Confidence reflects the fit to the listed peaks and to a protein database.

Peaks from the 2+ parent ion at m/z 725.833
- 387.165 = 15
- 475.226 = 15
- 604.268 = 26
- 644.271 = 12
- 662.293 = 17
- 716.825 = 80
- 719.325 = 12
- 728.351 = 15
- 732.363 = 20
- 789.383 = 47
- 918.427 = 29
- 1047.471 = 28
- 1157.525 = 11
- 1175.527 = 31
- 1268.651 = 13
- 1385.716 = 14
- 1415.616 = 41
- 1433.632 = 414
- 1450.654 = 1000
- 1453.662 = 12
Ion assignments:
mz,ion
387.165,b3-NH3
475.226,y4
604.268,y5
644.271,b5-H2O
716.825,parent-H2O++
732.363,y6
789.383,y7
918.427,y8
1047.471,y9
1157.525,y10-H2O
1175.527,y10
1450.654,parent
Suggested sequence: QFQEEGKEGENR - very strong
Calculated mass: 1449.6484 Da
Bond coverage: 7 of 11
Source protein: Actin-related protein 2/3 complex subunit 2 (Arpc2, Q9CVB6)
Position in protein: 130-141
Species: Mus musculus
Measured neutral mass: 1449.651 Da
Specificity: one end was not made by the enzyme
Residues whose order the peaks leave open: Q1-F2, G9-R12

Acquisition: Sample source (organism): Mus musculus. Sample conditions: extract: BONCAT-labelled protein enrichment (DBCO beads). Digested with trypsin. These spectra were measured on timsTOF Pro.